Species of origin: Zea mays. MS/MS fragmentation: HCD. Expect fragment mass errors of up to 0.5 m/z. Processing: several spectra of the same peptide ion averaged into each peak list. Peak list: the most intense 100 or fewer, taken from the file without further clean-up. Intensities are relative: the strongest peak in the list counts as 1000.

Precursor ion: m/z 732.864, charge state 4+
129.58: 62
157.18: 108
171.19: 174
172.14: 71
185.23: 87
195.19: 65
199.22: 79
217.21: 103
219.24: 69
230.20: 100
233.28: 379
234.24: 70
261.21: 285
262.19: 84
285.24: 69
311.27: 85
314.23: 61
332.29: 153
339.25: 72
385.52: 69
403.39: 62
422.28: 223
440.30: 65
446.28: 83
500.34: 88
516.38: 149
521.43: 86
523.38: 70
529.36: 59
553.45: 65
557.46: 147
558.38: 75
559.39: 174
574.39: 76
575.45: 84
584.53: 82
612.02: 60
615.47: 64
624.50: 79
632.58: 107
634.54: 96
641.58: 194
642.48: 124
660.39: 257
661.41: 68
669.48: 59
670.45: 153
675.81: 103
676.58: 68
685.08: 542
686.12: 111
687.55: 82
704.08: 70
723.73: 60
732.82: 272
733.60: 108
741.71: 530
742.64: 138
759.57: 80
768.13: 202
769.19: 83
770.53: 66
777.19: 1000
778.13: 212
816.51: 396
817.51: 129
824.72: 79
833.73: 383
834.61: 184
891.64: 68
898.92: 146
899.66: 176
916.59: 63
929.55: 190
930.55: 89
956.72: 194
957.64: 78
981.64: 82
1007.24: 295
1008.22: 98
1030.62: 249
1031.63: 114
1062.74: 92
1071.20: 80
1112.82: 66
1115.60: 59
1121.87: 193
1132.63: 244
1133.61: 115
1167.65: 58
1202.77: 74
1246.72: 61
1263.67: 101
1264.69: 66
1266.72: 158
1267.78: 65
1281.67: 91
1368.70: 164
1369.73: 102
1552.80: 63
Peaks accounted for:
a2 233.28
b2 261.21
y2 262.19
b3-H2O 314.23
b3 332.29
b4 403.39
y3 422.28
b5-NH3 500.34
b6-NH3 557.46
y4 559.39
b6 574.39
y10^2+ 584.53
y12^2+ 641.58
y5 660.39
y5 13C 661.41
b7-H2O 669.48
b7-NH3 670.45
y13^2+ 685.08
b7 687.55
y14^2+ 741.71
y6 759.57
y15-H2O^2+ 768.13
b8-H2O 770.53
y15^2+ 777.19
y7 816.51
y7 13C 817.51
y16^2+ 833.73
y17^2+ 898.92
b9 916.59
y8 929.55
y8 13C 930.55
y18^2+ 956.72
y19^2+ 1007.24
y9 1030.62
y9 13C 1031.63
y20^2+ 1071.20
y21-H2O^2+ 1112.82
b11-NH3 1115.60
y21^2+ 1121.87
b11 1132.63
b11 13C 1133.61
y10 1167.65
b12-NH3 1246.72
b12 or y24^2+ 1263.67
y12 1281.67
y13 1368.70
y13 13C 1369.73
y15 1552.80
Best match: LFAANGLTQTDMIALSGGHTIGVTHC[Carbamidomethyl]DK (prob. 0.99)
Modifications: carbamidomethylation on C26
Molecular formula: C125H202N36O41S2
Intensity explained: 64%
Cleavages seen: 23 of 27